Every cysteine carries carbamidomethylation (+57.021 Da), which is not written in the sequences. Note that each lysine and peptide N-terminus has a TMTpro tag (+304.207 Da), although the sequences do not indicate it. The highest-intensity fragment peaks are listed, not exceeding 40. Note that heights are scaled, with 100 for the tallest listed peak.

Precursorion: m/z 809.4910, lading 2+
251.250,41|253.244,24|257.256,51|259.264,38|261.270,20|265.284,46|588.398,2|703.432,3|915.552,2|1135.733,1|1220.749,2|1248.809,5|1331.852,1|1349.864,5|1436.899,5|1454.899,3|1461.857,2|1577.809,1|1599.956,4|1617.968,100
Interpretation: GLIDKLTSY - 0.90
PTMs: only the fixed ones; Elemental formula: C62[13C]14H126N12[15N]4O21; Precursor error: +2.5 ppm; Explained intensity: 35%; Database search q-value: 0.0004; Protein match: Trifunctional enzyme subunit alpha, mitochondrial (Hadha, G3GXQ3); Protein's organism: Cricetulus griseus; Neutral mass: 1616.967 Da; Peptide ends: one end was not made by the enzyme; Order taken from the database: G1-I3
Interpreted peaks:
| m/z | ion |
|---|---|
| 588.398 | b_3+ |
| 703.432 | b_4+ |
| 915.552 | y_5+ |
| 1135.733 | b_5+ |
| 1248.809 | b_6+ |
| 1331.852 | b_7-H2O+ |
| 1349.864 | b_7+ |
| 1436.899 | b_8+ |
| 1617.968 | parent+ |

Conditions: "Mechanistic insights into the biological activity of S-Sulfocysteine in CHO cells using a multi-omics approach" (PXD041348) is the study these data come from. Source organism: Cricetulus griseus. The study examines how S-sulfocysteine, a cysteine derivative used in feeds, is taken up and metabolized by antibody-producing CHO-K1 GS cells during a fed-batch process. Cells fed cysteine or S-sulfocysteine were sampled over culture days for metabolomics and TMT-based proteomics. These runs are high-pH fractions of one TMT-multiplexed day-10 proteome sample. Recorded for this sample: run type: fraction series; strain: CHO-K1 GS; material: cells; extract: tryptic peptides, high pH reversed-phase fraction; fraction: fraction 4. enzyme=trypsin. Instrument for these spectra: timsTOF Pro.